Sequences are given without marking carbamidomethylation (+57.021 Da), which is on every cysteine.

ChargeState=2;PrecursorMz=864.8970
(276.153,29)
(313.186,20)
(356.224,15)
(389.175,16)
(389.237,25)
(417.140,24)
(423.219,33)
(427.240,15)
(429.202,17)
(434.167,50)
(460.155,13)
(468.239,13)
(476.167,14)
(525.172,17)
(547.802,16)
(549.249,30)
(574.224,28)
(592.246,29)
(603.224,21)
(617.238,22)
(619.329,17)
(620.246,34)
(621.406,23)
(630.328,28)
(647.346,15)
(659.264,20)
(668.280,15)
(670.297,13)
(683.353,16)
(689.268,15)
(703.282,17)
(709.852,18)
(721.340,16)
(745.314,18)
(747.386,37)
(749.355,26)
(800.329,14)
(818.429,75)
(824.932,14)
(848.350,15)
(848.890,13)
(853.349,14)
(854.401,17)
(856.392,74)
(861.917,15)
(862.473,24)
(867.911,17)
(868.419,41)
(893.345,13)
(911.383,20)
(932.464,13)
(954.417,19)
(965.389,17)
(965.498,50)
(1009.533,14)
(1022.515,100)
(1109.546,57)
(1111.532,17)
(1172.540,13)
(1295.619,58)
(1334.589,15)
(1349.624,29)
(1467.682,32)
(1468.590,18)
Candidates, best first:
#1 FNGDWSGFAGATELEK: 0.99
Modifications: none; Elemental formula: C78H109N19O26; Calculated mass: 1727.7791 Da; Backbone bonds with an ion: 10 of 15; Neutral mass: 1727.779 Da; Order taken from the database: F1-N2, G3-D4, G10-A11, T12-E13, E15-K16
Peak assignments: y(2) = 276.153; y(3) = 389.237; b(4)-NH3 = 417.140; b(4) = 434.167; a(5) = 592.246; b(5)-NH3 = 603.224; y(5) = 619.329; b(5) = 620.246; b(6)-H2O = 689.268; y(7) = 747.386; y(8) = 818.429; p-NH3 2+ = 856.392; b(8)-H2O = 893.345; b(8) = 911.383; b(9)-NH3 = 965.389; y(9) = 965.498; y(10) = 1022.515; y(11) = 1109.546; y(12) = 1295.619; y(14) = 1467.682

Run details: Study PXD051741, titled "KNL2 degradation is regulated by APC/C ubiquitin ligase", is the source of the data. Organism(s): Arabidopsis thaliana. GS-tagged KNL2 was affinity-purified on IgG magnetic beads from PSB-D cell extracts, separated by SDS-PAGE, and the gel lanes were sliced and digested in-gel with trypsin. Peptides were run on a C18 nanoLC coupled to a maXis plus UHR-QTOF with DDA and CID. Recorded for this sample: extract: IgG bead affinity purification, in-gel tryptic digest. The digest was prepared with trypsin. Spectra were acquired on maXis.